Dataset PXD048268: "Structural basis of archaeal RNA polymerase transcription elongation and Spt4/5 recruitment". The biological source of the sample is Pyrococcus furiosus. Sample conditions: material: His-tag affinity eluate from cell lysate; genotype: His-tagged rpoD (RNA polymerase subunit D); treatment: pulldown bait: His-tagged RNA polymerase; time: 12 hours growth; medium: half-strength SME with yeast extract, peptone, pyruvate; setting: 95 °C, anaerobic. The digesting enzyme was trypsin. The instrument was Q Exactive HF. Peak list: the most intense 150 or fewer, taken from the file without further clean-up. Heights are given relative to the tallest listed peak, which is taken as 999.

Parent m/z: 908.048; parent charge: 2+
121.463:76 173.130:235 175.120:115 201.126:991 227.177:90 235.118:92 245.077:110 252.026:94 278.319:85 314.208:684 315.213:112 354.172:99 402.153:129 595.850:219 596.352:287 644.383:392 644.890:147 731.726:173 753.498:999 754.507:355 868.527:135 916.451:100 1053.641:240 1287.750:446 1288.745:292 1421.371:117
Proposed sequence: TVLITPHGKDPVLVGIR
Estimated probability: 99%
Mods: none
Intensity explained: 86%
Backbone bonds with an ion: 8 of 16
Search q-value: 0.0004
Protein: tRNA(Ile2) 2-agmatinylcytidine synthetase TiaS (tiaS, A0A5C0XU96)
Taxon: Pyrococcus furiosus
Neutral mass: 1814.081 Da
Stretches of unproven order: T1-V2, I4-T5, G8-K9, P11-I16
Matched peaks:
173.130  a2
175.120  y1
201.126  b2
227.177  int(LI)
235.118  int(PH)
314.208  b3
315.213  b3 13C
595.850  y11++
596.352  y11++ 13C
644.383  y12++
644.890  y12++ 13C
753.498  y7
754.507  y7 13C
868.527  y8
1053.641  y10
1287.750  y12
1288.745  y12 13C